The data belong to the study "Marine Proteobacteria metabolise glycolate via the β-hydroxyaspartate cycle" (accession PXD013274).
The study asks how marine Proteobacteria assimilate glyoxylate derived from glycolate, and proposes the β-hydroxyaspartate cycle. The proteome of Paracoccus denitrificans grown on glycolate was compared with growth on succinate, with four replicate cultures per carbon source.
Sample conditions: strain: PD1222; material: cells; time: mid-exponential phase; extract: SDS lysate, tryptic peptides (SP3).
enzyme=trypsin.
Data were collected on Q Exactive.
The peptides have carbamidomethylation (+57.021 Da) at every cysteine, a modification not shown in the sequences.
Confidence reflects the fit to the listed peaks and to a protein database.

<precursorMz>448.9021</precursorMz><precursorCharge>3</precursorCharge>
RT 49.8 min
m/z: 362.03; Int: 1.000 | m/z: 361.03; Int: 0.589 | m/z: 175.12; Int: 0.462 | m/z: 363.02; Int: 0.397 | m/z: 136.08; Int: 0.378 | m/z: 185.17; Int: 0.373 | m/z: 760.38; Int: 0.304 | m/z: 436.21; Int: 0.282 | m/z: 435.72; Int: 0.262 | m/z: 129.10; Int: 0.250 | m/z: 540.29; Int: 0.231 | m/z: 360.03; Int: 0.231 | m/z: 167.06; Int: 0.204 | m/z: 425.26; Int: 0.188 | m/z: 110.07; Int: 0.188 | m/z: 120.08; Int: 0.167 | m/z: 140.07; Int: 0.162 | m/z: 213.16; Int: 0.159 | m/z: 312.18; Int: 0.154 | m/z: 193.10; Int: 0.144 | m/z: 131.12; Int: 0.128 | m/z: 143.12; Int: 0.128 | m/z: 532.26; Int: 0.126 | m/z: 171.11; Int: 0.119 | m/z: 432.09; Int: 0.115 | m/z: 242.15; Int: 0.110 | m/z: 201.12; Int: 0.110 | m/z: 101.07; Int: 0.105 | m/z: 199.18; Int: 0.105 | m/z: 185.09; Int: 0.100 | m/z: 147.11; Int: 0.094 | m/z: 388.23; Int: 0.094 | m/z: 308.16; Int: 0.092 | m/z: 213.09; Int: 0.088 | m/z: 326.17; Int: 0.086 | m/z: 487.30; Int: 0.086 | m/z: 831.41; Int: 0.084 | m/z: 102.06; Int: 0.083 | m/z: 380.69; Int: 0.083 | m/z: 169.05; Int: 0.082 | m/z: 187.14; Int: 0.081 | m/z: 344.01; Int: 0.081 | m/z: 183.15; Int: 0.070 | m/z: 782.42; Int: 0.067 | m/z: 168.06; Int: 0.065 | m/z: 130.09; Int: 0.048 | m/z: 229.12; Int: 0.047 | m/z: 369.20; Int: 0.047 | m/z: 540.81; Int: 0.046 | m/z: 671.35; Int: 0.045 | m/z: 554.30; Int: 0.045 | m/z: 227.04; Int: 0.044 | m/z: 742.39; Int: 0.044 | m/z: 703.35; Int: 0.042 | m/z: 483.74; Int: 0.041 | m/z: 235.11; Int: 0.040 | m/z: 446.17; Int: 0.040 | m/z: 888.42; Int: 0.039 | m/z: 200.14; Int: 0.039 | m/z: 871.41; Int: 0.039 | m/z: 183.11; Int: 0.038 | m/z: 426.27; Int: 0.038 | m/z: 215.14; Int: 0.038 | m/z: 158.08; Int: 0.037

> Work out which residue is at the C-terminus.
Arginine, written R.

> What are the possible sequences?
- ETILQGYDLHR, near certain

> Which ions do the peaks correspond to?
- imm(Q), 101.07
- a1, 102.06
- imm(H), 110.07
- imm(Y), 136.08
- y1, 175.12
- b2-H2O, 213.09
- y2, 312.18
- b3-H2O, 326.17
- y6²⁺, 380.69
- y3, 425.26
- y7-H2O²⁺, 435.72
- y7-NH3²⁺, 436.21
- y4, 540.29
- y5, 703.35
- y6, 760.38
- y7-NH3, 871.41
Likely co-fragmented peptide: RQTVADAIVAAAR (3+), giving y4 388.23, y5 487.30, b6 671.35, b7 742.39